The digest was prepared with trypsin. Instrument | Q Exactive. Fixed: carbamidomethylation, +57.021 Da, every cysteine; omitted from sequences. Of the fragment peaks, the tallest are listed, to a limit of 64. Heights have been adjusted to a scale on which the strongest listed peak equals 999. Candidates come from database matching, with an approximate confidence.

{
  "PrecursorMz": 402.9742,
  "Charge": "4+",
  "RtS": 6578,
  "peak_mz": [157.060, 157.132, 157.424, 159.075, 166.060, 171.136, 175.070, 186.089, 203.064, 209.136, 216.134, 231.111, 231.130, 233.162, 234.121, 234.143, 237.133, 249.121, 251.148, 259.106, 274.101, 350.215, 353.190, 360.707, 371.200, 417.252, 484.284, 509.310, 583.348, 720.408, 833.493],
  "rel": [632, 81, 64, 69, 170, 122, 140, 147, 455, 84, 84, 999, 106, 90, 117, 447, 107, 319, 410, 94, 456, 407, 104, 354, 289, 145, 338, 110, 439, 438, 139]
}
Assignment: EFISDAIIHVLHSK
P(correct): 99%
PTMs: none; Elemental formula: C74H117N19O21; Precursor error: +0.3 ppm; Matched intensity: 67%; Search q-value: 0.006; Neutral mass: 1607.868 Da; Termini: one end was not made by the enzyme; Stretches of unproven order: E1-D5, A6-I7, S13-K14
Matched peaks:
  274.101 internal SDA
  203.064 internal SD
  234.143 y2
  583.348 y5
  720.408 y6
  251.148 internal IH
  350.215 internal IHV
  360.707 y6^2
  484.284 y4
  249.121 a2
  371.200 y3
  417.252 y7^2
  175.070 internal SD-CO
  833.493 y7
  509.310 y9^2
  237.133 internal HV
  353.190 y3-H2O
  259.106 b2-H2O
  209.136 internal HV-CO
  216.134 y2-H2O